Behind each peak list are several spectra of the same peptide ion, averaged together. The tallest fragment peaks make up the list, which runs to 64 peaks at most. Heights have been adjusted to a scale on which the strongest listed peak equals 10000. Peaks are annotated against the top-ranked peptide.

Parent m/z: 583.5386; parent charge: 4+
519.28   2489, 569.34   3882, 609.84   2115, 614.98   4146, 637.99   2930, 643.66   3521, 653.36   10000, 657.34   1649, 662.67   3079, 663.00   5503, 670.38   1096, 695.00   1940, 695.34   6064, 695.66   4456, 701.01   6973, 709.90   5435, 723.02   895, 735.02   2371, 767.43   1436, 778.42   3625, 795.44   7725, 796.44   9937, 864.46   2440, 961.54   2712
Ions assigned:
| m/z | ion |
|---|---|
| 569.34 | y5 |
| 670.38 | y6 +T |
| 767.43 | y7 +P |
| 961.54 | y9 +PP |
| 609.84 | y11^2+ +TR |
| 653.36 | y12^2+ +S |
| 709.90 | y13^2+ +I |
| 778.42 | y14^2+ +H |
| 519.28 | y14^3+ |
| 864.46 | y16^2+ +GD |
| 643.66 | y18^3+ +SN |
| 662.67 | y19^3+ +G |
| 701.01 | y20^3+ +N[Deamidated] |
| 663.00 | y19^3+ M+1 |
Best candidate: ETN[Deamidated]GSNGDHISTRPPPTPSPLR (tentative, 50%); or ETNGSN[Deamidated]GDHISTRPPPTPSPLR (tentative, 45%)
The peaks do not settle the modification site.

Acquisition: Sample: Zea mays. Fragmentation used: CID.